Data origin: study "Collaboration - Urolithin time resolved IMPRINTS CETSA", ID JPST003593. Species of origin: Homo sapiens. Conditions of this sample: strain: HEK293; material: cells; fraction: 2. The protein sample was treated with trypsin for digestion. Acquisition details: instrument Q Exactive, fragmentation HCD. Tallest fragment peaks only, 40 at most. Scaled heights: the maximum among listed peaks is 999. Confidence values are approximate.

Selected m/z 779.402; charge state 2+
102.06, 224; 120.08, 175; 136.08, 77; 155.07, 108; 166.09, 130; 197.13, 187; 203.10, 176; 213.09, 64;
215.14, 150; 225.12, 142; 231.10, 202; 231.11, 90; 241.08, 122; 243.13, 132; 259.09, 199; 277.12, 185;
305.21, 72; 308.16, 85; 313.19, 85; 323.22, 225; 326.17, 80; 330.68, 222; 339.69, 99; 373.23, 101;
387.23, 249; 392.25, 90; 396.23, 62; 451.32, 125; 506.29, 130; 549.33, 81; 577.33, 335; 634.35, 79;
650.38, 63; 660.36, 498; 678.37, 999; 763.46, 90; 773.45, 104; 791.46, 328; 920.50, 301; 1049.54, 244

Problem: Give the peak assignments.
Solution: 166.09 -> y1 +F, 392.25 -> b1 +[TMTpro]-S, 506.29 -> b3 +GG, 577.33 -> b4 +A, 678.37 -> b5 +T, 791.46 -> b6 +I, 920.50 -> b7 +E, 1049.54 -> b8 +E, 277.12 -> y2-H2O, 660.36 -> b5-H2O, 773.45 -> b6-H2O, 549.33 -> a4, 650.38 -> a5, 763.46 -> a6, 197.13 -> int. TI-H2O, 203.10 -> int. TE-CO, 213.09 -> int. TE-H2O, 215.14 -> int. TI, 225.12 -> int. IE-H2O, 231.10 -> int. TE, 241.08 -> int. EE-H2O, 243.13 -> int. IE, 259.09 -> int. EE, 102.06 -> Imm-E, 120.08 -> Imm-F, 305.21 -> tag ion

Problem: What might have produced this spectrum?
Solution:
1. [TMTpro]-SGGATIEELTEF	confident

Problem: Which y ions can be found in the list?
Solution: y1.

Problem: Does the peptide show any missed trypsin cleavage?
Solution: No, none.

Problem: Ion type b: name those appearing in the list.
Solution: b1, b3, b4, b5, b6, b7 and b8.